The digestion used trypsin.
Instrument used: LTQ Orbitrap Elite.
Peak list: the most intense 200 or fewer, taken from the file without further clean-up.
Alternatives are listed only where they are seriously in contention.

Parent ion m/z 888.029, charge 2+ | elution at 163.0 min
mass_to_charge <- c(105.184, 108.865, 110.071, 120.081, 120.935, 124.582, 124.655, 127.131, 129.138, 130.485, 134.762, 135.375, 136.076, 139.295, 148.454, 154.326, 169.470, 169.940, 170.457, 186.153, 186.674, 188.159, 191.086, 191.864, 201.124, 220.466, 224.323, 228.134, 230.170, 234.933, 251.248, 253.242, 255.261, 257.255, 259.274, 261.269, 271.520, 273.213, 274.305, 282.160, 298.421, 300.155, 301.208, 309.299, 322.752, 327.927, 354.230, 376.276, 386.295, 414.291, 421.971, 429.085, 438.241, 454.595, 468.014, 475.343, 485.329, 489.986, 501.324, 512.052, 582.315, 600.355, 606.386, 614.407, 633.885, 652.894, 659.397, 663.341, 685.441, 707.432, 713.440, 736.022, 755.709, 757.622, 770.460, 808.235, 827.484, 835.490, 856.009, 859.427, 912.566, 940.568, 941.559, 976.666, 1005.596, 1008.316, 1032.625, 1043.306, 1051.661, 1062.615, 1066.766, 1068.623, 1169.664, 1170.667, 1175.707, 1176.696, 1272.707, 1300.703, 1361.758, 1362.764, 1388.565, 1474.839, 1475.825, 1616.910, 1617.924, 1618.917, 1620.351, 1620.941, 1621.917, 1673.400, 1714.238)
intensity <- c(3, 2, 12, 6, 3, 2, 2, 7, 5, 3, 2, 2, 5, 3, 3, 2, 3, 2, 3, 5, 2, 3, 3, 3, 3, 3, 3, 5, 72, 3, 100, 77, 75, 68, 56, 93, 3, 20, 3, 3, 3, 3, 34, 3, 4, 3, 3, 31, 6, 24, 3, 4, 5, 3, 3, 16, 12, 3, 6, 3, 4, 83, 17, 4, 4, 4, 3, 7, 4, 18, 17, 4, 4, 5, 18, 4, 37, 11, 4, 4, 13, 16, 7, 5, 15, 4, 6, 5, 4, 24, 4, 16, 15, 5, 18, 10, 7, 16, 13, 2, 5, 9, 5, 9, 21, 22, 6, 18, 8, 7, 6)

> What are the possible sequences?
1. (tmt)-AIADLGGLQTMVK(tmt): 0.99

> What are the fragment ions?
b4: 600.355
intact tag: 230.170
b7: 827.484
b1: 301.208
y1: 376.276
b2: 414.291
y8: 1062.615
a1: 273.213
y4: 707.432
b6: 770.460
y9: 1175.707
b5: 713.440
y3: 606.386
y2: 475.343
b11: 1300.703
b8: 940.568
b9: 1068.623
y7: 1005.596
b10: 1169.664
a8: 912.566
y11: 1361.758
b3: 485.329
y5: 835.490
y12: 1474.839
reporter ion: 127.131
y10-H2O: 1272.707
a2: 386.295
internal LGG: 228.134
reporter ion: 129.138
b10 iso1: 1170.667
a5: 685.441
internal IAD: 300.155
y11 iso1: 1362.764

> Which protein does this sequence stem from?
U-box domain-containing protein (MGAL_10B000890, A0A8B6HT10), residues 554 to 566 (shared; other genes: 1).

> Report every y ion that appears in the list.
y1, y2, y3, y4, y5, y7, y8, y9, y11 and y12.